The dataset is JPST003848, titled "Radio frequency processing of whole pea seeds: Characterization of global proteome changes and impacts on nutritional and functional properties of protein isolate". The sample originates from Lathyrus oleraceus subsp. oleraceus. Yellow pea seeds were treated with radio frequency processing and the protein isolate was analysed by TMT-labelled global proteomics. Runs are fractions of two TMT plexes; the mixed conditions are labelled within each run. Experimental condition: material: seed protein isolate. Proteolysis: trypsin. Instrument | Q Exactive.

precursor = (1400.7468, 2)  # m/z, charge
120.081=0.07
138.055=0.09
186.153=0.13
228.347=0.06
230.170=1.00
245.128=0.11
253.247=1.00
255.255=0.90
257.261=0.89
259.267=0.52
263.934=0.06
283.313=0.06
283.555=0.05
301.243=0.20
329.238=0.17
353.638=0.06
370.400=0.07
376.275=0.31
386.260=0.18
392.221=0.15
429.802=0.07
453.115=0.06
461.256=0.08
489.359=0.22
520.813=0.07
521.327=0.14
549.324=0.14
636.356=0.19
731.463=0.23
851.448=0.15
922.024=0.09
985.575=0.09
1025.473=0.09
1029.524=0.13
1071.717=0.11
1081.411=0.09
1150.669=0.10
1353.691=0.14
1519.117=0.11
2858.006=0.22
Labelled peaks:
376.28,y1 +K(tmt)
489.36,y2 +L
731.46,y4 +NQ
329.24,b1 +(tmt)-V
386.26,b2 +G
549.32,b3 +Y
636.36,b4 +S
851.45,b6 +SQ
1353.69,b12
301.24,a1
521.33,a3
120.08,imm. F
230.17,whole tag
Assignment: (tmt)-VGYSSQGSGSTLIMPFLDNQLK(tmt) - 0.90
PTMs: a TMT 6/10/11-plex tag on the N-terminus and a TMT 6/10/11-plex tag on K22
Elemental formula: C119[13C]8H204N28[15N]2O38S
Theoretical neutral mass: 2799.4883 Da
Error: -3.3 ppm
Explained intensity: 37%
Backbone bonds with an ion: 9 of 21
Source protein: Proteasome subunit beta (KIW84_057504, A0A9D4X3D1)
Residues: 139-160
Protein's organism: Pisum sativum
Measured neutral mass: 2799.479 Da
Residues whose order the peaks leave open: S5-Q6, G7-L12, I13-D18, N19-Q20